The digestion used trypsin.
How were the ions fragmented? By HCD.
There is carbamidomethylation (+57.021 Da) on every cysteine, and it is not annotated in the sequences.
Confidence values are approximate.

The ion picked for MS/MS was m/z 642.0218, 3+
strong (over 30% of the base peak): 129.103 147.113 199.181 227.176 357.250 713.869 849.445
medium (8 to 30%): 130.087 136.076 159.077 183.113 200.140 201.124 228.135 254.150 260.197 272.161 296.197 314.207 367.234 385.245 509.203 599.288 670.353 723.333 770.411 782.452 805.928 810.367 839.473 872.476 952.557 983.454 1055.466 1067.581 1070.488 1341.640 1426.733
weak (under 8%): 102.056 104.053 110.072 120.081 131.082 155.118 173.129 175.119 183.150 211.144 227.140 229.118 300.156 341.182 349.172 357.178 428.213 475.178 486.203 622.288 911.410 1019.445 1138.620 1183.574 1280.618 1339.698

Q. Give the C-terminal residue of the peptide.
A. K = lysine.

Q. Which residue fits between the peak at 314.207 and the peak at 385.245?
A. The interval measures 71.038 and matches alanine (A), residue mass 71.037.

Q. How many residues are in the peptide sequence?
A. Its length is 20 residues.

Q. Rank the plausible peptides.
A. IISALSGGSADLGGPRDPLK, secure, 99%

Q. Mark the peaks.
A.
- 129.103: y1-H2O
- 130.087: y1-NH3
- 131.082: int SA-CO
- 147.113: y1
- 159.077: int SA
- 173.129: int IS-CO
- 183.113: int IS-H2O
- 183.150: int PL-CO
- 199.181: a2
- 201.124: int IS
- 211.144: int PL
- 227.176: b2
- 228.135: int LGG
- 229.118: int DL
- 254.150: int ISA-H2O
- 260.197: y2
- 272.161: int ISA
- 296.197: b3-H2O
- 300.156: int ADL
- 314.207: b3
- 357.178: int ADLG
- 357.250: y3
- 367.234: b4-H2O
- 385.245: b4
- 670.353: y14++
- 713.869: y15++
- 770.411: y16++
- 782.452: y7
- 805.928: y17++
- 839.473: y8
- 849.445: y18++
- 952.557: y9
- 1067.581: y10
- 1138.620: y11
- 1339.698: y14
- 1426.733: y15

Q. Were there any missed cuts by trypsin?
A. The sequence shows 1: after R16.